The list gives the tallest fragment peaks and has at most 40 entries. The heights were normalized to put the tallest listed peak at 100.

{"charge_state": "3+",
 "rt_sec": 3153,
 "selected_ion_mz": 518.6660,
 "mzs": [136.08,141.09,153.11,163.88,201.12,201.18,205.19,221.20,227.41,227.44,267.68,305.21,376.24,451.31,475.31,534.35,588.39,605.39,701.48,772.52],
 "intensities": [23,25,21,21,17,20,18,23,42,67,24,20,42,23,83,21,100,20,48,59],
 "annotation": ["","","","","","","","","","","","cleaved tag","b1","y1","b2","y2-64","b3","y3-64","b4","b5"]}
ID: (+304.21)-AVLLALAM(+15.99)K(+304.21)
Reliability: confident, 99%
Mods: an iTRAQ 8-plex tag on the N-terminus, oxidation on M8 and an iTRAQ 8-plex tag on K9
Formula: C57[13C]14H128N16[15N]2O17S
Calculated mass: 1552.9836 Da
Mass error: -4.8 ppm
Matched intensity: 58%
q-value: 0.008
From protein: Proteasome assembly chaperone 3 (PSMG3, A0A452DKV5)
Protein positions: 94-102

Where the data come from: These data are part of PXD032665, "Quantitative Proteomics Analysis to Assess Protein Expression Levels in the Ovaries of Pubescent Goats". Sample origin: Capra hircus. Sample details: strain: Anhui white goat; material: ovary; itraq mix: prepubertal and pubertal ovaries. Proteins were digested with trypsin. Recorded on Q Exactive HF.